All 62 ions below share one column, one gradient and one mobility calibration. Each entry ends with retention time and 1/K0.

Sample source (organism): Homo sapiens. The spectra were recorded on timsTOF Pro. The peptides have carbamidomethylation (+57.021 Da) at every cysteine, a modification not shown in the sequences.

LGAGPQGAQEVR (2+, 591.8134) RT 25.4 min; 1/K0 = 0.912
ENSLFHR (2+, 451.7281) RT 21.1 min; 1/K0 = 0.791
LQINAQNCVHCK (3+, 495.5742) RT 27.2 min; 1/K0 = 0.801
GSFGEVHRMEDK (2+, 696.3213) RT 35.3 min; 1/K0 = 0.979
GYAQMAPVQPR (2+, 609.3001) RT 37.3 min; 1/K0 = 0.927
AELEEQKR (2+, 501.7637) RT 0.1 min; 1/K0 = 0.844
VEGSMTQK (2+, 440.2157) RT 2.0 min; 1/K0 = 0.789
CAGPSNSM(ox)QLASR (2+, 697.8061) RT 42.6 min; 1/K0 = 0.983
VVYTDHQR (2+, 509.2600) RT 4.9 min; 1/K0 = 0.856
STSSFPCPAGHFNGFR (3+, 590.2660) RT 50.3 min; 1/K0 = 0.838
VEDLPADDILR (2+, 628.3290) RT 59.0 min; 1/K0 = 0.927
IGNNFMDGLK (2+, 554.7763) RT 52.0 min; 1/K0 = 0.866
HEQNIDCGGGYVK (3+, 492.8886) RT 23.3 min; 1/K0 = 0.794
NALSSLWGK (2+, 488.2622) RT 56.6 min; 1/K0 = 0.821
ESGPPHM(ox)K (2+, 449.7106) RT 11.3 min; 1/K0 = 0.781
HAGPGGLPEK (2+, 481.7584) RT 16.7 min; 1/K0 = 0.820
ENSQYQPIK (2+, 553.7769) RT 23.2 min; 1/K0 = 0.886
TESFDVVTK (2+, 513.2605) RT 36.7 min; 1/K0 = 0.843
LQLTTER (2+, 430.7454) RT 27.4 min; 1/K0 = 0.798
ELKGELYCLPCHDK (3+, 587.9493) RT 39.4 min; 1/K0 = 0.884
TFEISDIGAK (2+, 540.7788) RT 51.1 min; 1/K0 = 0.859
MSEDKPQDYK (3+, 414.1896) RT 16.5 min; 1/K0 = 0.777
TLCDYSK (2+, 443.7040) RT 18.9 min; 1/K0 = 0.811
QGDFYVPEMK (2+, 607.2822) RT 53.0 min; 1/K0 = 0.921
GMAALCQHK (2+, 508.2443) RT 15.1 min; 1/K0 = 0.861
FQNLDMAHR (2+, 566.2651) RT 29.4 min; 1/K0 = 0.899
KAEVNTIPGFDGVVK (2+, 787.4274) RT 52.5 min; 1/K0 = 1.036
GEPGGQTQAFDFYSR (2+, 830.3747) RT 52.6 min; 1/K0 = 1.029
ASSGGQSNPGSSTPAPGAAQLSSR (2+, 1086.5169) RT 33.2 min; 1/K0 = 1.205
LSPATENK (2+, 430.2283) RT 8.2 min; 1/K0 = 0.774
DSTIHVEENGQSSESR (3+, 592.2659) RT 23.5 min; 1/K0 = 0.817
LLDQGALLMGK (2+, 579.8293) RT 60.3 min; 1/K0 = 0.908
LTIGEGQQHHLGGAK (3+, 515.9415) RT 23.5 min; 1/K0 = 0.819
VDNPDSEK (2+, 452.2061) RT 2.8 min; 1/K0 = 0.786
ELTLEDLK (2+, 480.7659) RT 52.9 min; 1/K0 = 0.839
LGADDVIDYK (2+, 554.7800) RT 48.8 min; 1/K0 = 0.903
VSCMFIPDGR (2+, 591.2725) RT 50.4 min; 1/K0 = 0.898
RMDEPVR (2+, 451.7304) RT 11.4 min; 1/K0 = 0.809
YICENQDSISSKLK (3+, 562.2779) RT 35.8 min; 1/K0 = 0.866
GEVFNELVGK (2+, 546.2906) RT 51.4 min; 1/K0 = 0.873
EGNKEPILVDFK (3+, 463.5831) RT 48.6 min; 1/K0 = 0.779
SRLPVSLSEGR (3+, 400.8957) RT 35.7 min; 1/K0 = 0.758
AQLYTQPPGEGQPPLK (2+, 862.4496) RT 46.7 min; 1/K0 = 1.076
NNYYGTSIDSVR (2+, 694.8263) RT 40.5 min; 1/K0 = 0.988
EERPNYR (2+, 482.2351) RT 3.9 min; 1/K0 = 0.831
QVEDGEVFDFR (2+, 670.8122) RT 57.5 min; 1/K0 = 0.943
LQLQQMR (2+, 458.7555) RT 32.7 min; 1/K0 = 0.823
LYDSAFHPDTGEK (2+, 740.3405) RT 35.4 min; 1/K0 = 1.033
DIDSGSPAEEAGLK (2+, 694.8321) RT 41.8 min; 1/K0 = 0.956
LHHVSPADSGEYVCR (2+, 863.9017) RT 27.2 min; 1/K0 = 1.079
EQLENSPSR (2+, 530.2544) RT 15.7 min; 1/K0 = 0.850
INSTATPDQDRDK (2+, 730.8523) RT 14.3 min; 1/K0 = 0.976
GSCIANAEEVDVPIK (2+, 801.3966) RT 54.2 min; 1/K0 = 1.028
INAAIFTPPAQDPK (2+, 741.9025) RT 55.0 min; 1/K0 = 1.008
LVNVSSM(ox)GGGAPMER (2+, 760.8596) RT 36.5 min; 1/K0 = 0.997
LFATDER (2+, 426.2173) RT 27.7 min; 1/K0 = 0.801
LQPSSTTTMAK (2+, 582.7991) RT 23.7 min; 1/K0 = 0.900
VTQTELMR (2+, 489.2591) RT 27.8 min; 1/K0 = 0.844
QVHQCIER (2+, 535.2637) RT 4.0 min; 1/K0 = 0.874
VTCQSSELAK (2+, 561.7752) RT 17.7 min; 1/K0 = 0.878
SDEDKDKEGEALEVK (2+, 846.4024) RT 22.5 min; 1/K0 = 1.068
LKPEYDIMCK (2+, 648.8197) RT 38.9 min; 1/K0 = 0.961